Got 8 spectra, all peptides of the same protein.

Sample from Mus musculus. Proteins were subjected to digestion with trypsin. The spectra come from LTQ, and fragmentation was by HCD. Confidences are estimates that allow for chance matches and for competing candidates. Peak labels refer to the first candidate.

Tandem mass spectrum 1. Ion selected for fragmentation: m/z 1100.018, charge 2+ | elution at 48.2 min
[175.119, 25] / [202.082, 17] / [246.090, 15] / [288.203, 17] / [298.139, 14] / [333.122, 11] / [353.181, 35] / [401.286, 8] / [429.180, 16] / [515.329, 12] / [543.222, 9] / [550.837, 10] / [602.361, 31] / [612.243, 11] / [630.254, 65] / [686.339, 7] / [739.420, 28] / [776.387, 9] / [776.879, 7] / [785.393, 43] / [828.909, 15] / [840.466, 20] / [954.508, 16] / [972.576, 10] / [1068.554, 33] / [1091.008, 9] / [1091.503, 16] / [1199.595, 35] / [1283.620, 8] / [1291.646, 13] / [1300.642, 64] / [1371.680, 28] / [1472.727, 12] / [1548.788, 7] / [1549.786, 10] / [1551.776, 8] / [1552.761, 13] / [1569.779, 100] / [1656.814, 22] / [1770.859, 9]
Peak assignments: 175.119 is y1 | 288.203 is y2 | 401.286 is y3 | 515.329 is y4 | 602.361 is y5 | 739.420 is y6 | 840.466 is y7 | 954.508 is y8 | 1068.554 is y9 | 1199.595 is y10 | 1300.642 is y11 | 1371.680 is y12 | 686.339 is y12 2+ | 1472.727 is y13 | 1569.779 is y14 | 785.393 is y14 2+ | 1656.814 is y15 | 828.909 is y15 2+ | 1770.859 is y16 | 298.139 is b3 | 429.180 is b4 | 543.222 is b5 | 630.254 is b6 | 1283.620 is y11-NH3 | 1551.776 is y14-H2O | 1552.761 is y14-NH3 | 776.387 is y14-H2O 2+ | 776.879 is y14-NH3 2+ | 612.243 is b6-H2O | 1091.008 is p-H2O 2+ | 1091.503 is p-NH3 2+ | 202.082 is int NS | 246.090 is int MN | 333.122 is int MNS
Top hit: [Gln->pyro-Glu]-QSVMNSPTATMNNTHSNILR (99%)

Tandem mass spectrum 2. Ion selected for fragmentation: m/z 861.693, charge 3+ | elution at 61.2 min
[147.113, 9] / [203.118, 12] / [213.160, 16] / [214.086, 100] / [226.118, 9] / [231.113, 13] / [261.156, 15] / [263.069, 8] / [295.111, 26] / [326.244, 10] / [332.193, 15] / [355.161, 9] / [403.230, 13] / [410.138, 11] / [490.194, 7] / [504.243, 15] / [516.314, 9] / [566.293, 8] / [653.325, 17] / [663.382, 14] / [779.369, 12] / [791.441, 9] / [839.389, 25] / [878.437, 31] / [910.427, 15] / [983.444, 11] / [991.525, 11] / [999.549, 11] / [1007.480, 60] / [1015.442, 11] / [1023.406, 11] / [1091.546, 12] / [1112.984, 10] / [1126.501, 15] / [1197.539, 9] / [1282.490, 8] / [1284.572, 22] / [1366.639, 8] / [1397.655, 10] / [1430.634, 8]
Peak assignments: 147.113 is y1 | 261.156 is y2 | 332.193 is y3 | 566.293 is y5 | 653.325 is y6 | 839.389 is y8 | 910.427 is y9 | 1007.480 is y10 | 504.243 is y10 2+ | 1430.634 is y13 | 1015.442 is y18 2+ | 295.111 is b2 | 410.138 is b3 | 983.444 is y18-CH4SO 2+ | 231.113 is b2-CH4SO | 490.194 is b5-CH4SO | 226.118 is int PAG | 355.161 is int PAGE
Top hit: FM[Oxidation]DGSPYAHMFEM[Oxidation]PAGESSFANK (85%); alternatively FM[Oxidation]DGSPYAHM[Oxidation]FEMPAGESSFANK (15%)

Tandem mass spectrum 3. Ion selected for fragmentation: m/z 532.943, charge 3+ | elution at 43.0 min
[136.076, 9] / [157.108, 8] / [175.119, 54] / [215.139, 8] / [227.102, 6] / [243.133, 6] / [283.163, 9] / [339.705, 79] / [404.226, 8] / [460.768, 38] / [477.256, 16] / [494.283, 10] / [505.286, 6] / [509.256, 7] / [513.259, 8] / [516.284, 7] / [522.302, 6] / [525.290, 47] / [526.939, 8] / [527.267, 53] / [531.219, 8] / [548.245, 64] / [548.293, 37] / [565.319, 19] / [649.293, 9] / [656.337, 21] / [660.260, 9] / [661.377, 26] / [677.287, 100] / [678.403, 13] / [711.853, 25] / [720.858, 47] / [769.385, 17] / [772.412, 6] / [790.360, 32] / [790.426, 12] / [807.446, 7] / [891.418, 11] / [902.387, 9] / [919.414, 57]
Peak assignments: 175.119 is y1 | 494.283 is y3 | 565.319 is y4 | 283.163 is y4 2+ | 678.403 is y5 | 339.705 is y5 2+ | 807.446 is y6 | 404.226 is y6 2+ | 460.768 is y7 2+ | 525.290 is y8 2+ | 656.337 is y10 2+ | 720.858 is y11 2+ | 548.245 is b4 | 677.287 is b5 | 919.414 is b7 | 711.853 is b11 2+ | 157.108 is y1-H2O | 477.256 is y3-NH3 | 548.293 is y4-NH3 | 661.377 is y5-NH3 | 790.426 is y6-NH3 | 516.284 is y8-H2O 2+ | 531.219 is b4-NH3 | 660.260 is b5-NH3 | 902.387 is b7-NH3 | 649.293 is a5 | 891.418 is a7 | 526.939 is p-H2O 3+ | 527.267 is p-NH3 3+ | 215.139 is int EI-CO | 243.133 is int EI | 136.076 is imm(Y)
Top hit: REFDEIELAYRR (99%)

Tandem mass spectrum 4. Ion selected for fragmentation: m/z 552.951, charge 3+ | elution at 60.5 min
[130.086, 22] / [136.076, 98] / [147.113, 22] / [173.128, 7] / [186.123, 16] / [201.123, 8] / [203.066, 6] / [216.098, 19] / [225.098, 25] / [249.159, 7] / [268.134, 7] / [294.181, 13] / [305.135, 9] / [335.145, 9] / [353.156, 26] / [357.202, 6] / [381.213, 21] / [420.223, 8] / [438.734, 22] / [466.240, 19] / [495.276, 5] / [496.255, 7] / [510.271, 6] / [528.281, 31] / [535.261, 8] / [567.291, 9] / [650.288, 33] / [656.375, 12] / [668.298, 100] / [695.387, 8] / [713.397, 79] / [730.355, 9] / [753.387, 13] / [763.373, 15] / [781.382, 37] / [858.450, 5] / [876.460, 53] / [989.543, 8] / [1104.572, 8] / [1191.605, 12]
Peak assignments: 147.113 is y1 | 294.181 is y2 | 381.213 is y3 | 528.281 is y4 | 656.375 is y5 | 713.397 is y6 | 357.202 is y6 2+ | 876.460 is y7 | 438.734 is y7 2+ | 989.543 is y8 | 495.276 is y8 2+ | 1104.572 is y9 | 1191.605 is y10 | 225.098 is b2 | 353.156 is b3 | 466.240 is b4 | 668.298 is b6 | 781.382 is b7 | 130.086 is y1-NH3 | 510.271 is y4-H2O | 695.387 is y6-H2O | 858.450 is y7-H2O | 335.145 is b3-H2O | 535.261 is b5-H2O | 268.134 is b5-H2O 2+ | 650.288 is b6-H2O | 763.373 is b7-H2O | 753.387 is a7 | 173.128 is int LS-CO | 186.123 is int GK | 201.123 is int LS | 203.066 is int SD | 216.098 is int SQ | 420.223 is int GKFS | 496.255 is int YGKF | 136.076 is imm(Y)
Top hit: HSQLSDLYGKFSFK (99%)

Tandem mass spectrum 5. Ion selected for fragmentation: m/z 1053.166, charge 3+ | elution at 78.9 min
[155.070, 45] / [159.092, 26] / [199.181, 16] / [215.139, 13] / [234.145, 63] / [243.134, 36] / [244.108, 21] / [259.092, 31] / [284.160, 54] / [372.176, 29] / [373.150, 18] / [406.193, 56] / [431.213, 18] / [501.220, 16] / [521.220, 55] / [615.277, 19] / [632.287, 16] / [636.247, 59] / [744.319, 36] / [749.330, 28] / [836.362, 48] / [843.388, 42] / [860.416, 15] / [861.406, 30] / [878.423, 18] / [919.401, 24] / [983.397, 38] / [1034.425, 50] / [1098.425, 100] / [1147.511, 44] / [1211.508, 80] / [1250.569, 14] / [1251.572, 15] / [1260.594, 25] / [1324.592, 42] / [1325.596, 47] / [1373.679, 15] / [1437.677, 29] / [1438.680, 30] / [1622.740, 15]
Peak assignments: 234.145 is y2 | 406.193 is y4 | 521.220 is y5 | 636.247 is y6 | 749.330 is y7 | 836.362 is y8 | 983.397 is y9 | 1098.425 is y10 | 1211.508 is y11 | 1324.592 is y12 | 1437.677 is y13 | 431.213 is b4 | 632.287 is b6 | 878.423 is b8 | 1250.569 is b11 | 919.401 is y9-CH4SO | 1034.425 is y10-CH4SO | 1147.511 is y11-CH4SO | 1260.594 is y12-CH4SO | 1373.679 is y13-CH4SO | 284.160 is b3-H2O | 860.416 is b8-H2O | 861.406 is b8-NH3 | 215.139 is int TI | 243.134 is int IE | 244.108 is int GW | 259.092 is int EE | 372.176 is int ELE | 373.150 is int GWE | 501.220 is int ELEE | 159.092 is imm(W) | 1251.572 is b11 M+1 | 1325.596 is y12 M+1 | 1438.680 is y13 M+1
Top hit: STIENSFVGWELEEVLLLDM[Oxidation]SLDDGDSK (99%)

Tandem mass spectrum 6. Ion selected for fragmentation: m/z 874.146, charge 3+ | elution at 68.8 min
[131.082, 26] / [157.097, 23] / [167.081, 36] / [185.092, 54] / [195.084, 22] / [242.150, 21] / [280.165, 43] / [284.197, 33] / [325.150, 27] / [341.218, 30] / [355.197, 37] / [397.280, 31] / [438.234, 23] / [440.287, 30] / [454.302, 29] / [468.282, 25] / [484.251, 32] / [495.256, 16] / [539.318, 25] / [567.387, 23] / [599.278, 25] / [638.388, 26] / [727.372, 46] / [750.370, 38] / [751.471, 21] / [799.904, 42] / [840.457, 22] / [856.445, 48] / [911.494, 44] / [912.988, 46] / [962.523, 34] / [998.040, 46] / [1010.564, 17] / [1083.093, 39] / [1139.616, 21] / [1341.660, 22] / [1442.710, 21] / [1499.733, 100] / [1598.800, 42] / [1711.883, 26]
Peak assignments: 484.251 is y4 | 599.278 is y5 | 727.372 is y6 | 840.457 is y7 | 911.494 is y8 | 1010.564 is y9 | 1341.660 is y12 | 1442.710 is y13 | 1499.733 is y14 | 750.370 is y14 2+ | 1598.800 is y15 | 799.904 is y15 2+ | 1711.883 is y16 | 856.445 is y16 2+ | 912.988 is y17 2+ | 962.523 is y18 2+ | 998.040 is y19 2+ | 1083.093 is y21 2+ | 325.150 is b4-H2O | 438.234 is b5-H2O | 495.256 is b6-H2O | 131.082 is a2 | 157.097 is int VG | 167.081 is int PS-H2O | 185.092 is int PS | 242.150 is int GIA | 284.197 is int IGI | 341.218 is int GIAV | 355.197 is int PSIG | 397.280 is int IAVI | 468.282 is int PSIGI | 539.318 is int PSIGIA
Top hit: SAPSIGIAVILVGTSDEVAIKDAHEK (99%)

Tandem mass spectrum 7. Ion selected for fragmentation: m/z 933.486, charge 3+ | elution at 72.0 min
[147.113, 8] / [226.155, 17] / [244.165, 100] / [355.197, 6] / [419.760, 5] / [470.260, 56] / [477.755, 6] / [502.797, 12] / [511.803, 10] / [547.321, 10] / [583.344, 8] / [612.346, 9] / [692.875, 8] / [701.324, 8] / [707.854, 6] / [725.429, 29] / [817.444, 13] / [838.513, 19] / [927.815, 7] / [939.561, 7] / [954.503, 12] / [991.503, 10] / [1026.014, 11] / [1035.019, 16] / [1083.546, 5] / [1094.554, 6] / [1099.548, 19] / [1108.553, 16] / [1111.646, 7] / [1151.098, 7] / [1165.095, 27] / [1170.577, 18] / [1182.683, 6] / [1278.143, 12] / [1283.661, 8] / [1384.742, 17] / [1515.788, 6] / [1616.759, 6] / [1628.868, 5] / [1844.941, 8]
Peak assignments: 147.113 is y1 | 244.165 is y2 | 470.260 is y4 | 583.344 is y5 | 817.444 is y7 | 954.503 is y8 | 477.755 is y8 2+ | 1083.546 is y9 | 1170.577 is y10 | 1283.661 is y11 | 707.854 is y12 2+ | 1616.759 is y14 | 612.346 is b6 | 725.429 is b7 | 838.513 is b8 | 419.760 is b8 2+ | 939.561 is b9 | 1111.646 is b11 | 1182.683 is b12 | 1384.742 is b14 | 692.875 is b14 2+ | 1515.788 is b15 | 1628.868 is b16 | 1844.941 is b18 | 991.503 is b19 2+ | 1035.019 is b20 2+ | 1108.553 is b21 2+ | 1165.095 is b22 2+ | 1278.143 is b24 2+ | 226.155 is y2-H2O | 355.197 is y3-H2O | 511.803 is b10-H2O 2+ | 547.321 is b11-H2O 2+ | 1026.014 is b20-H2O 2+ | 1099.548 is b21-H2O 2+ | 927.815 is p-NH3 3+
Top hit: VRDGIAIITTAASDMLSEHSFIPEPK (99%)

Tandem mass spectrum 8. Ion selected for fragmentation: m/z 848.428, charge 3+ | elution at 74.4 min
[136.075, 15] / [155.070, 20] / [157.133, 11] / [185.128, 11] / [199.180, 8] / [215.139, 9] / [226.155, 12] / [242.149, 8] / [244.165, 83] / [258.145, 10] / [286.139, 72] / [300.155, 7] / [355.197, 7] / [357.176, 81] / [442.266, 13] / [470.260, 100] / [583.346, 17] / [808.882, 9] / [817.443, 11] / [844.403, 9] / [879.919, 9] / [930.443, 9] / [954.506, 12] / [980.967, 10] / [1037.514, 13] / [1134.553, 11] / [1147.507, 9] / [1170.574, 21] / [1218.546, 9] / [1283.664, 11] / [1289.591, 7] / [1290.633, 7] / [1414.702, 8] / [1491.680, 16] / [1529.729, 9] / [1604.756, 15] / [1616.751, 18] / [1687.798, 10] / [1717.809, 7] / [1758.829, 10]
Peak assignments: 244.165 is y2 | 817.443 is y7 | 954.506 is y8 | 1170.574 is y10 | 1283.664 is y11 | 1414.702 is y12 | 1529.729 is y13 | 1616.751 is y14 | 808.882 is y14 2+ | 1687.798 is y15 | 844.403 is y15 2+ | 1758.829 is y16 | 879.919 is y16 2+ | 930.443 is y17 2+ | 286.139 is b3 | 357.176 is b4 | 470.260 is b5 | 583.346 is b6 | 980.967 is b19 2+ | 1037.514 is b20 2+ | 226.155 is y2-H2O | 355.197 is y3-H2O | 258.145 is a3 | 442.266 is a5 | 157.133 is int IA-CO | 185.128 is int IA | 215.139 is int IT | 242.149 is int GIA
Top hit: DGIAIITTAASDMLSEHSFIPEPK (99%)

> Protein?
Glutamate receptor ionotropic, NMDA 2B (Grin2b, Q01097).

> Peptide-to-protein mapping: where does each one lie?
SAPSIGIAVILVGTSDEVAIKDAHEK (31-56), STIENSFVGWELEEVLLLDMSLDDGDSK (188-215), VRDGIAIITTAASDMLSEHSFIPEPK (293-318), DGIAIITTAASDMLSEHSFIPEPK (295-318), QSVMNSPTATMNNTHSNILR (881-900), HSQLSDLYGKFSFK (1032-1045), REFDEIELAYRR (1100-1111), FMDGSPYAHMFEMPAGESSFANK (1330-1352).

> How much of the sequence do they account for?
Coverage: 149 of 1482 residues, 10%.